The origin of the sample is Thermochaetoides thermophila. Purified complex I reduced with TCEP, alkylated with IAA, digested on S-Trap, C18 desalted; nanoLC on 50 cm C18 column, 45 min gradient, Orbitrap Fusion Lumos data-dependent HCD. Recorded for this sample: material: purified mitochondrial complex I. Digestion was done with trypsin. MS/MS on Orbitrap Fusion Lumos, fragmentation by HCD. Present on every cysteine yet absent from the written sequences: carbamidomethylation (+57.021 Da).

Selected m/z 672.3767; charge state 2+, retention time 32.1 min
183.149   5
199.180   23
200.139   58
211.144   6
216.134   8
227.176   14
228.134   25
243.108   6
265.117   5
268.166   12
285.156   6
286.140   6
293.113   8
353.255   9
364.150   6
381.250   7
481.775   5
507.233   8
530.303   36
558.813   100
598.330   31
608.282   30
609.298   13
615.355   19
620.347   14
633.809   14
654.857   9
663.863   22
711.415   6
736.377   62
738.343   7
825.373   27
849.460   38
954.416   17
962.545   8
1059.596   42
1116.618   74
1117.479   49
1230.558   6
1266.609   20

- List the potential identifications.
  1. NIGPLIKTSMNR - confident, 99%

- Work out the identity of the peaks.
  m/z 558.813: y10++
m/z 1116.618: y10
m/z 736.377: y6
m/z 200.139: a2
m/z 1059.596: y9
m/z 849.460: y7
m/z 530.303: y9++
m/z 608.282: y5
m/z 228.134: b2
m/z 663.863: parent-NH3++
m/z 615.355: y11++
m/z 268.166: IGP internal
m/z 507.233: y4
m/z 962.545: y8
m/z 381.250: IGPL internal
m/z 211.144: PL internal
m/z 285.156: b3
m/z 183.149: PL-CO internal
m/z 481.775: y8++
Another precursor seems to contribute: ILYESEGYVDR (2+, m/z 672.33): b2 227.176, y5 609.298, y6 738.343, y7 825.373, y8 954.416, y9 1117.479, y10 1230.558